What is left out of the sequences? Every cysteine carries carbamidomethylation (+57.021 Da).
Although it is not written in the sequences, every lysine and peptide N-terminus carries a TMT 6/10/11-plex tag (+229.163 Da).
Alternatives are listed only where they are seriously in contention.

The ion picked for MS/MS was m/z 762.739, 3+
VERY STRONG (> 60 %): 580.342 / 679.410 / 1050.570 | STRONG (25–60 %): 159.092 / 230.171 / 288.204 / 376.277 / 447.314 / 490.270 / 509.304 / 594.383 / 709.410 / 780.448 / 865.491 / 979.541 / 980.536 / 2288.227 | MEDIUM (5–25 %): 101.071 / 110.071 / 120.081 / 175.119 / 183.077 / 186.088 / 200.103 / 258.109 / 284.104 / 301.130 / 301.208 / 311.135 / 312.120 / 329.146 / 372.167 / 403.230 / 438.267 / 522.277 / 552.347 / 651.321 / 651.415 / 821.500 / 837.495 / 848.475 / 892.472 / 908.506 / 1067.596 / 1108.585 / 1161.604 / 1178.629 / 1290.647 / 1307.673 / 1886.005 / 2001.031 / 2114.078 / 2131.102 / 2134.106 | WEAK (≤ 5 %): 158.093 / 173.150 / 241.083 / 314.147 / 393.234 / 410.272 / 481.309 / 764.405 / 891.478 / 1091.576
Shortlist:
1. AHAAVWNAQEAQADFAK - very high, 99%
Mods: only the fixed ones
Bond coverage: 16 of 16
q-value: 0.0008
Protein: AH receptor-interacting protein (AIP, O00170)
Residues: 274-290
Organism: Homo sapiens
Precursor neutral mass: 2285.195 Da
Order taken from the database: none
Peak labels: 101.071 is Q immonium; 110.071 is H immonium; 120.081 is F immonium; 158.093 is internal NA-CO; 159.092 is W immonium; 186.088 is internal NA; 200.103 is internal AQ; 230.171 is tag ion; 258.109 is internal QE; 301.130 is internal WN; 301.208 is b1+; 311.135 is internal AQE-H2O; 314.147 is internal NAQ; 329.146 is internal AQE; 372.167 is internal WNA; 376.277 is y1+; 410.272 is a2+; 438.267 is b2+; 447.314 is y2+; 481.309 is a3+; 490.270 is b7++; 509.304 is b3+; 552.347 is a4+; 580.342 is b4+; 594.383 is y3+; 651.415 is a5+; 679.410 is b5+; 709.410 is y4+; 780.448 is y5+; 837.495 is a6+; 865.491 is b6+; 891.478 is y6-NH3+; 908.506 is y6+; 979.541 is b7+; 980.536 is b7+ M+1; 1050.570 is b8+; 1108.585 is y8+; 1161.604 is b9-NH3+; 1178.629 is b9+; 1290.647 is b10-NH3+; 1307.673 is b10+

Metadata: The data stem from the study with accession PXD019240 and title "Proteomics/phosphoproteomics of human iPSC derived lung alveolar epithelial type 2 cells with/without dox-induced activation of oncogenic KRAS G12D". The sample comes from Homo sapiens. Recorded for this sample: strain: iPSC line with NKX2-1 GFP and SFTPC tdTomato reporters; material: iPSC-derived alveolar epithelial type 2 cells; genotype: doxycycline-inducible KRAS G12D in AAVS1; extract: whole proteome; tmt mix: doxycycline vs vehicle. Digestion enzyme: trypsin. The experiment used Q Exactive HF-X as its mass spectrometer. Peaks come from MaxQuant's processed lists, in which most multiply charged fragments are given as 1+.